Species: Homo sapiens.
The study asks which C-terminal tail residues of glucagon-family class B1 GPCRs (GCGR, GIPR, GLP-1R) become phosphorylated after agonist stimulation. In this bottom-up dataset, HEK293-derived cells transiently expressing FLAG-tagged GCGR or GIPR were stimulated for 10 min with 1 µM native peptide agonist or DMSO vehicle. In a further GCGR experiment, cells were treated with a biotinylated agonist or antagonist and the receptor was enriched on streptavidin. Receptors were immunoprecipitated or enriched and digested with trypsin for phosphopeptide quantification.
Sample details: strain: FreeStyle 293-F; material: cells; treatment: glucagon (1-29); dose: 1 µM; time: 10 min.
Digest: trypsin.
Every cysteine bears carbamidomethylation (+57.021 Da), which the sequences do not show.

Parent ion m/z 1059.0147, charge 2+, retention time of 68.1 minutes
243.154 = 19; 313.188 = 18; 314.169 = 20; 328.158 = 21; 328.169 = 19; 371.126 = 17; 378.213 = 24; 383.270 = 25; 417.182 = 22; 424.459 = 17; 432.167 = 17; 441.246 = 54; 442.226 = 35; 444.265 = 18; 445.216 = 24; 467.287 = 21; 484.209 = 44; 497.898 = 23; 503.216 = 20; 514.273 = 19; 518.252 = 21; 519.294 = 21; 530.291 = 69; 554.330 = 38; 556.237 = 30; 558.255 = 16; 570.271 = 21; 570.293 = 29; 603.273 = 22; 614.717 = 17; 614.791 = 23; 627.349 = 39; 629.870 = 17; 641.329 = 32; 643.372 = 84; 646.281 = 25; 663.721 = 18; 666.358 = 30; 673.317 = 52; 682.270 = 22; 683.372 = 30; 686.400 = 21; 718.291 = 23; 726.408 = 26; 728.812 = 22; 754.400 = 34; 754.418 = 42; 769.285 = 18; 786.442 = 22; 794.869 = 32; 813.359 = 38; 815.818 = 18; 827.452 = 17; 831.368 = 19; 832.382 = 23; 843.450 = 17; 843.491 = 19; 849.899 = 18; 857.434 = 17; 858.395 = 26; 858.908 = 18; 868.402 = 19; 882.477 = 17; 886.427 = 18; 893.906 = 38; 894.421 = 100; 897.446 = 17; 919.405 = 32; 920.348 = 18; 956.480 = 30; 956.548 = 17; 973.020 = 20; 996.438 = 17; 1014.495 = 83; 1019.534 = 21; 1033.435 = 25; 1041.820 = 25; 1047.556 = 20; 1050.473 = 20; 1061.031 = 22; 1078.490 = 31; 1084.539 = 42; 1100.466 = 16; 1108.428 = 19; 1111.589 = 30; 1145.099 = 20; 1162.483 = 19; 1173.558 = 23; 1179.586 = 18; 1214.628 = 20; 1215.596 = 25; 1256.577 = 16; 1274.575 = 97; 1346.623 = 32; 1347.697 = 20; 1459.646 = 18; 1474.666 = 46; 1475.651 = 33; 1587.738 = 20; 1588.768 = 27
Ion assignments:
530.291	y5
643.372	y6 +L
843.450	y8 +AE
956.548	y9 +I
603.273	b6
718.291	b7 +D
831.368	b8 +L
1033.435	b10 +SD
1274.575	b12 +QI
1474.666	b14 +AE
1587.738	b15 +L
313.188	y3-H2O
314.169	y3-NH3
754.418	y7-H2O
484.209	b5-H2O
813.359	b8-H2O
1256.577	b12-H2O
441.246	internal LQAQ
442.226	internal QIAE
Potential peptides:
1) LEGDSTDLSDQIAELQAQIA, 0.90
Formula: C88H145N23O37; Backbone bonds with an ion: 8 of 19; Source protein: Myosin-9 (MYH9, P35579); Taxon: Homo sapiens; Termini: one end was not made by the enzyme; Residues whose order the peaks leave open: L1-T6, S9-D10, A13-E14, Q16-A20